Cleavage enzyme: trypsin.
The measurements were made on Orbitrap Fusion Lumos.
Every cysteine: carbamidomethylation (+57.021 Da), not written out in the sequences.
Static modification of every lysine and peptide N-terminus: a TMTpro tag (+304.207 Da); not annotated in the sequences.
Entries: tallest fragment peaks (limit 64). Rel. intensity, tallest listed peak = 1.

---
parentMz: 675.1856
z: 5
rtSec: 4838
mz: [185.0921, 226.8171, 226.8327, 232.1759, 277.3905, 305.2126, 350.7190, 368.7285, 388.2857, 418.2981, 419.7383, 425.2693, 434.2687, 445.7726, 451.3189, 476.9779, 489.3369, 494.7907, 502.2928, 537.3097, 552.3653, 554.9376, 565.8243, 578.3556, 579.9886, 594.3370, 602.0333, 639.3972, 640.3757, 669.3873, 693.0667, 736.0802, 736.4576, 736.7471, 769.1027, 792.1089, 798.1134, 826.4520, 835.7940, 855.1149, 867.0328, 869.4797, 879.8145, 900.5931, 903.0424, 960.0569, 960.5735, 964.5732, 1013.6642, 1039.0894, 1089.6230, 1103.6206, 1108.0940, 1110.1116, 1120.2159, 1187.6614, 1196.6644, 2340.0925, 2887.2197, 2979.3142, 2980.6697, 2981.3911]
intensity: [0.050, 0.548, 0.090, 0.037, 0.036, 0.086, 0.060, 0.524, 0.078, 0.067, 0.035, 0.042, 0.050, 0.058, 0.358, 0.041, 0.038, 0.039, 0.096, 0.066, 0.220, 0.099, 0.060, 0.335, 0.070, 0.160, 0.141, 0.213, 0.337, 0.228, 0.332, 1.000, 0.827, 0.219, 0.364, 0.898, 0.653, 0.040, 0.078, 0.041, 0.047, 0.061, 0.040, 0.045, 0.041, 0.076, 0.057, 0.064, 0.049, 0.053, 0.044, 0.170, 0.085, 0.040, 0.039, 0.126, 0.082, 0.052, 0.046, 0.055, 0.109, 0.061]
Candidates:
* VRDALEAAGLKADSAEVSMIPSTK (99%)
Explained intensity: 56% | Observed mass: 3370.892 Da
Explained peaks: {"185.0921": "PS internal", "305.2126": "cleaved tag", "368.7285": "y4++", "425.2693": "y5++", "451.3189": "y1", "494.7907": "b6++", "552.3653": "y2", "565.8243": "b8++", "578.3556": "b11+++", "594.3370": "b9++", "602.0333": "b12+++", "639.3972": "y3", "640.3757": "b13+++", "669.3873": "b14+++", "693.0667": "b15+++", "736.0802": "b16+++", "769.1027": "b17+++", "798.1134": "b18+++", "867.0328": "b11++", "960.0569": "b13++", "1039.0894": "b15++", "1103.6206": "b16++", "1187.6614": "b9", "1196.6644": "b18++"}